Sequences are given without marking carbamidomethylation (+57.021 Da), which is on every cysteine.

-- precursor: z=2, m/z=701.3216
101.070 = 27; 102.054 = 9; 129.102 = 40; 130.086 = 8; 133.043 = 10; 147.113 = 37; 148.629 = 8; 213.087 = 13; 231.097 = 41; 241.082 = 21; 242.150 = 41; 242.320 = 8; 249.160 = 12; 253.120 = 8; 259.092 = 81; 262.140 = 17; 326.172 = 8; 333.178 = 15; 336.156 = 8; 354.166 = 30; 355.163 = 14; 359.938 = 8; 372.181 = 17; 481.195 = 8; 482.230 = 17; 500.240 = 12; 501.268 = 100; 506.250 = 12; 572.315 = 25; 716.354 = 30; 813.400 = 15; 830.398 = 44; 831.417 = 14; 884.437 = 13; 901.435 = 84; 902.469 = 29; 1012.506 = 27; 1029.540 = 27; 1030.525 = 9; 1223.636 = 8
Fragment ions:
m/z 501.27: y5
m/z 901.44: y10
m/z 259.09: b2
m/z 830.40: y9
m/z 242.15: internal LQ
m/z 231.10: a2
m/z 129.10: y1-H2O
m/z 147.11: y1
m/z 716.35: y8
m/z 354.17: b3-H2O
m/z 101.07: immonium Q
m/z 572.32: y6
m/z 241.08: b2-H2O
m/z 372.18: b3
m/z 262.14: y2
m/z 482.23: b4-H2O
m/z 333.18: y3
m/z 355.16: internal PAAD
m/z 500.24: b4
m/z 506.25: y11-H2O++
m/z 102.05: a1
m/z 130.09: y1-NH3
Rank 1: EELQANGSAPAADK selected as M+1
ID confidence: fairly confident
Other contenders: EELQ(deam)ANGSAPAADK [doubtful]
The 1 Da shift has two readings: isotope or deamidation.
Modified residues: none | Share of listed intensity explained: 76% | Protein's organism: Homo sapiens | Order not fixed by the main ion series: G7-S8, P10-A11

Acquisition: The sample under study is from Homo sapiens. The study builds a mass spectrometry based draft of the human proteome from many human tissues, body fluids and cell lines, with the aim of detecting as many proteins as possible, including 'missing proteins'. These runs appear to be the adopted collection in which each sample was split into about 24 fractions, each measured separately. Digest: trypsin. Method used for fragmentation: HCD.